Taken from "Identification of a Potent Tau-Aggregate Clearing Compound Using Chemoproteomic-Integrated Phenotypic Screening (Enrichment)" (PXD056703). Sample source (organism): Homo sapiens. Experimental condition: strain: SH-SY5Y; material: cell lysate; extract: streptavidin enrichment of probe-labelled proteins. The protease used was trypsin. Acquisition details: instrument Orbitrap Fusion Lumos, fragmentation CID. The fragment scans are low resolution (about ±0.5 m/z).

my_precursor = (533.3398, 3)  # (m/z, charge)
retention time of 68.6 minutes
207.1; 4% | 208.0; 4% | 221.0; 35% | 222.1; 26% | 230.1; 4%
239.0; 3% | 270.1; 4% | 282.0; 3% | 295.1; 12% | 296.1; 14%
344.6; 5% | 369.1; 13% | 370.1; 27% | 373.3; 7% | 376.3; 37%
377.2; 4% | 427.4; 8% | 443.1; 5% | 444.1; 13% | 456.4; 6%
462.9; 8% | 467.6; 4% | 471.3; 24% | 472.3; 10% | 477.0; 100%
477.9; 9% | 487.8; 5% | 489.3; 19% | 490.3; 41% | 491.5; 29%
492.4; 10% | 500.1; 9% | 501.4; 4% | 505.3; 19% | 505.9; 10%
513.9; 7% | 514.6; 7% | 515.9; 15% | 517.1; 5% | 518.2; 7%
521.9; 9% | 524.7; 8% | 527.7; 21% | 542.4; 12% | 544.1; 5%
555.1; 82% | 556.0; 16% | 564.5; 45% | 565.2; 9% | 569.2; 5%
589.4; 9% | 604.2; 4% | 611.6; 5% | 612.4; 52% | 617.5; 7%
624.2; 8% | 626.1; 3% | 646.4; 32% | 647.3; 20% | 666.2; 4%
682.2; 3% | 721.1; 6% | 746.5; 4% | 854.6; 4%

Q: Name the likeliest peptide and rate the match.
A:
#1 LK[+229.1629]PGDLVGVNK[+229.1629]	99%

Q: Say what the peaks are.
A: y3 2+ = 295.1, y5 2+ = 373.3, y1 = 376.3, y1 isotope = 377.2, b6 2+ = 427.4, b2 = 471.3, b7 2+ = 477.0, y2 = 490.3, b8 2+ = 505.3, y8 2+ = 515.9, precursor-H2O 3+ = 527.7, b9 2+ = 555.1, y9 2+ = 564.5, y3 = 589.4, y4 = 646.4

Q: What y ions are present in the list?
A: y1, y2, y3, y4, y5, y8 and y9.